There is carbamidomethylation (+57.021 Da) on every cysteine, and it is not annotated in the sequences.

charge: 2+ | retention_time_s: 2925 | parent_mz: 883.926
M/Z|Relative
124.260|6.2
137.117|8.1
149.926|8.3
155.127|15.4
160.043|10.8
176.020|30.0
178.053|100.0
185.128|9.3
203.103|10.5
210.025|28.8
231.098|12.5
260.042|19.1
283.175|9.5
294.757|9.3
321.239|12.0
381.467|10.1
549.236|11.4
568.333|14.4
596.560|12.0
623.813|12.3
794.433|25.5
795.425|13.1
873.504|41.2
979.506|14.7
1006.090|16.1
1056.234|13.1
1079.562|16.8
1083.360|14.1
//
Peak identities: 155.127 -> y1, 568.333 -> y4, 794.433 -> y6, 979.506 -> y8, 231.098 -> b2, 137.117 -> y1-H2O, 203.103 -> a2
Call: TESNQEVANPEHYIK[Label:13C(6)15N(2)], probability 90%
Share of listed intensity explained: 20%
Bond coverage: 5 of 14
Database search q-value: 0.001
Source protein: Eukaryotic translation initiation factor 4E (EIF4E, P06730)
Species: Homo sapiens
Order not shown by the fragments: T1-E2, S3-V7, A8-N9, P10-E11, H12-I14

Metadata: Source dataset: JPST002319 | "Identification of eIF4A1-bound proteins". The sample comes from Homo sapiens. The study identifies proteins bound to the translation initiation factor eIF4A1 in HEK293 cells. Lysates from unlabelled naive cells and heavy-labelled cells expressing SBP-tagged eIF4A1 were subjected to streptavidin pulldown and pooled for a single SILAC LC-MS/MS analysis. The digesting enzyme was trypsin. Tandem mass spectra were obtained on Q Exactive.